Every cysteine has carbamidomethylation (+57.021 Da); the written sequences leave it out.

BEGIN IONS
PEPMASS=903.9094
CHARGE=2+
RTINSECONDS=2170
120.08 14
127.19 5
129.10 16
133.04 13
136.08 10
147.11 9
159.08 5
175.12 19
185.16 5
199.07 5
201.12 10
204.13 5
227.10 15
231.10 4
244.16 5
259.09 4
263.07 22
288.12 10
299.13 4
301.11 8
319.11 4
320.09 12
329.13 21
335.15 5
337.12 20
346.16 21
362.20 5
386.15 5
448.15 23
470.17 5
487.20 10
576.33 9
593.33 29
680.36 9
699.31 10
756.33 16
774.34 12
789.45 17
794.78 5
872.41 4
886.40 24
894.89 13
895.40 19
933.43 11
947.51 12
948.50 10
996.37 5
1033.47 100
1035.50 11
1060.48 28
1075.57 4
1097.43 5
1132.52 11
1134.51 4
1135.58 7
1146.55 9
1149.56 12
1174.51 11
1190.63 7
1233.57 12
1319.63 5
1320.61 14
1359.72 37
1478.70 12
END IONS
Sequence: CPAGTSSLPGASSAVECR
Est. probability: 90%
Mods: only the fixed ones
Monoisotopic mass: 1805.8036 Da
Neutral mass: 1805.804 Da
Peaks accounted for: 175.12 y1, 335.15 y2, 1033.47 y10, 1146.55 y11, 1233.57 y12, 1320.61 y13, 1478.70 y15, 329.13 b3, 386.15 b4, 487.20 b5, 774.34 b8, 756.33 b8-H2O, 133.04 a1, 894.89 precursor-H2O 2+, 895.40 precursor-NH3 2+

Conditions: Enzymatic digestion was performed using trypsin. Note that fragmentation was by HCD.